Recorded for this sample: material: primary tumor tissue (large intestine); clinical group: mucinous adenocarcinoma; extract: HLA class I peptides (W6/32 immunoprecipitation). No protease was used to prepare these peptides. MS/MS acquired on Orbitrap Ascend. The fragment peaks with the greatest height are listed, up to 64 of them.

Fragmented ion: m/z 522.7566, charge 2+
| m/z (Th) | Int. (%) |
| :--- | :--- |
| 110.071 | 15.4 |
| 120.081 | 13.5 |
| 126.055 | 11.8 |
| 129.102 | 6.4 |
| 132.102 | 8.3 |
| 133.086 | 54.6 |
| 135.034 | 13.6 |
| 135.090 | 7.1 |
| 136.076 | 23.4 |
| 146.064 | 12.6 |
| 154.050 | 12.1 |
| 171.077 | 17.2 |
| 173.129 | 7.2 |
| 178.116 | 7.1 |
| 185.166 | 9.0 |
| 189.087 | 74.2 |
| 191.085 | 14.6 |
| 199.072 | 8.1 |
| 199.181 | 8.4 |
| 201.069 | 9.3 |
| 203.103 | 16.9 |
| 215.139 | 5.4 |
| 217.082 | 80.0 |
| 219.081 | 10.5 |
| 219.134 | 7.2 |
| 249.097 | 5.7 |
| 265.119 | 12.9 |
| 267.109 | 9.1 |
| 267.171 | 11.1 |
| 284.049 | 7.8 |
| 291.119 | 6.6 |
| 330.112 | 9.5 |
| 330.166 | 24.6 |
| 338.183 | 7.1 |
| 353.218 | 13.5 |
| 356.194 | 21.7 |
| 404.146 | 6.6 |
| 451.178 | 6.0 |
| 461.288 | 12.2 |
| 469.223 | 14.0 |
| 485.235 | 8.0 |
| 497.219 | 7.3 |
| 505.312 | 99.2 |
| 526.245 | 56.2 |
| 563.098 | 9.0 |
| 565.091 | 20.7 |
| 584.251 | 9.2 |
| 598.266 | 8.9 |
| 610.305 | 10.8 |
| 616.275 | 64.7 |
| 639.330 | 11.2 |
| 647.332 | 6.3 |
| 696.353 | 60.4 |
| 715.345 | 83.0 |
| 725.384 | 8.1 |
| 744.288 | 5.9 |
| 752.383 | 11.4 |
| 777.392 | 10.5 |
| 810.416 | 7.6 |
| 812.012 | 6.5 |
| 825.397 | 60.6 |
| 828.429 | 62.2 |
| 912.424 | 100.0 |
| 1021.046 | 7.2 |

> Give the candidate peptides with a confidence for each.
SEIVMEHSI
Reliability: 99%

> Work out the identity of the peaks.
y6 = 715.345, b2 = 217.082, a2 = 189.087, y5 = 616.275, y7 = 828.429, b3 = 330.166, y3 = 356.194, immonium H = 110.071, y5-H2O = 598.266, y1 = 132.102, b2-H2O = 199.072, y4 = 485.235, y7-H2O = 810.416, VMEH internal = 497.219, y2 = 219.134, y3-H2O = 338.183
Looks chimeric with: MSEGLGMRY, charge 2, m/z 522.24; its peaks: b2 = 219.081, y3 = 469.223, y4 = 526.245, y5 = 639.330, y6 = 696.353, y7 = 825.397, y8 = 912.424